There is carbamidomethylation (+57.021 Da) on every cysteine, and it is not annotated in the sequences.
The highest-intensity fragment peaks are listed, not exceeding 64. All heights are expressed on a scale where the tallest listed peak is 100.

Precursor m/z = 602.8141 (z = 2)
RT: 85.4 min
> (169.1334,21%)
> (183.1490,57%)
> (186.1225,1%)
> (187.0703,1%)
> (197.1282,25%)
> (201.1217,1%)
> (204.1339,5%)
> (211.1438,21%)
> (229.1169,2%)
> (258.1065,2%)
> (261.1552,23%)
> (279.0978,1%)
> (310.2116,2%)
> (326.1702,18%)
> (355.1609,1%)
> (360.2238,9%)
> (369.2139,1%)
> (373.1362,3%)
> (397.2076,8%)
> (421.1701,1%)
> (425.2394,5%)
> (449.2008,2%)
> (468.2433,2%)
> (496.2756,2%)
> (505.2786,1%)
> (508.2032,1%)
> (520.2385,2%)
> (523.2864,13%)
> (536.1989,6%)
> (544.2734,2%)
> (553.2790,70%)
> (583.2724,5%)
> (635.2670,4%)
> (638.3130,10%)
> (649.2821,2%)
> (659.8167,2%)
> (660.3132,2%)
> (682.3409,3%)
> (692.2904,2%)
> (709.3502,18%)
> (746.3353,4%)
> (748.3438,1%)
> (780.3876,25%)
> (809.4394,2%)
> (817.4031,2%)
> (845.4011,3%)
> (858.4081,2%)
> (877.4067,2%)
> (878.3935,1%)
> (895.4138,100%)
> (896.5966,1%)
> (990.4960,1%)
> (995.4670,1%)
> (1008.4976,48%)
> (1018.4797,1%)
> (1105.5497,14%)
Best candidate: VPIDAADYVGGK, confident
Mods: none
Molecular formula: C54H85N13O18
Precursor mass error: +0.1 ppm
Protein match: OsmC family peroxiredoxin (aq_1515, O67481)
Protein positions: 23-34
Taxon: Aquifex aeolicus
Measured neutral mass: 1203.614 Da
Cleavage: one end was not made by the enzyme
Peak assignments:
204.1339  y2
261.1552  y3
360.2238  y4
523.2864  y5
638.3130  y6
709.3502  y7
780.3876  y8
895.4138  y9
1008.4976  y10
1105.5497  y11
553.2790  y11++
197.1282  b2
310.2116  b3
425.2394  b4
496.2756  b5
682.3409  b7
845.4011  b8
186.1225  y2-H2O
877.4067  y9-H2O
878.3935  y9-NH3
990.4960  y10-H2O
544.2734  y11-H2O++
169.1334  a2
817.4031  a8
183.1490  internal PI-CO
187.0703  internal DA
201.1217  internal ID-CO
211.1438  internal PI
229.1169  internal ID
258.1065  internal DAA
279.0978  internal DY
326.1702  internal PID
373.1362  internal DAAD
397.2076  internal PIDA
421.1701  internal AADY
449.2008  internal ADYV
468.2433  internal PIDAA
583.2724  internal PIDAAD

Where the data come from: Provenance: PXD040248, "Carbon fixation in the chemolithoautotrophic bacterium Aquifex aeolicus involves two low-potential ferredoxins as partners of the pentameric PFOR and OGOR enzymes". The biological material was derived from Aquifex aeolicus. Sample conditions: strain: VF5; material: cells; medium: SME mineral medium with thiosulfate under H2/CO2; time: late exponential phase; extract: total protein extract (5% SDS), S-Trap digestion. Proteolysis: trypsin. Fragmentation was carried out by HCD, with Q Exactive as the instrument.